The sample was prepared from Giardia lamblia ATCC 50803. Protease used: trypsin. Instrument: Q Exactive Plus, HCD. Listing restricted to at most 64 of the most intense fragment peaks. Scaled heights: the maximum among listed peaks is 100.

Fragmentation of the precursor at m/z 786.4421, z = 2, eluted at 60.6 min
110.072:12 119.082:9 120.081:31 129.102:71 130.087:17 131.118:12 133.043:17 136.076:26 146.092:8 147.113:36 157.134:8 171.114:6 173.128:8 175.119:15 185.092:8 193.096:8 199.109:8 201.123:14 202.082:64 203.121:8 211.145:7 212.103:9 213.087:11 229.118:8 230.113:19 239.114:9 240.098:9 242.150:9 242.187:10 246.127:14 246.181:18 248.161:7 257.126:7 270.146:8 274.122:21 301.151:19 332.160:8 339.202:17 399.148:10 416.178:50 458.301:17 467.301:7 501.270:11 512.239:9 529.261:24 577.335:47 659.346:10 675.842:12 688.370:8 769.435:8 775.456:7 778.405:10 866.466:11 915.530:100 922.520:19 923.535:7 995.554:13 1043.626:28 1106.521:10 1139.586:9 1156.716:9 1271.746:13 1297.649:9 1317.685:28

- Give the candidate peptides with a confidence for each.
  SNVDLKPLQPSFVK
Confidence in the match: confident

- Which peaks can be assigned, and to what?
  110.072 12 none
119.082 9 none
120.081 31 immonium F
129.102 71 y1-H2O
130.087 17 y1-NH3
131.118 12 none
133.043 17 none
136.076 26 none
146.092 8 none
147.113 36 y1
157.134 8 none
171.114 6 none
173.128 8 none
175.119 15 none
185.092 8 internal-PS
193.096 8 none
199.109 8 none
201.123 14 internal-DL-CO
202.082 64 b2
203.121 8 none
211.145 7 internal-PL
212.103 9 none
213.087 11 none
229.118 8 internal-DL
230.113 19 none
239.114 9 none
240.098 9 none
242.150 9 internal-LQ
242.187 10 internal-LK
246.127 14 none
246.181 18 y2
248.161 7 none
257.126 7 none
270.146 8 none
274.122 21 none
301.151 19 b3
332.160 8 internal-PSF
339.202 17 internal-PLQ
399.148 10 b4-NH3
416.178 50 b4
458.301 17 none
467.301 7 internal-KPLQ
501.270 11 a5
512.239 9 b5-NH3
529.261 24 b5
577.335 47 y5
659.346 10 none
675.842 12 none
688.370 8 y6-NH3
769.435 8 none
775.456 7 none
778.405 10 none
866.466 11 none
915.530 100 y8
922.520 19 none
923.535 7 none
995.554 13 b9
1043.626 28 y9
1106.521 10 none
1139.586 9 none
1156.716 9 y10
1271.746 13 y11
1297.649 9 none
1317.685 28 none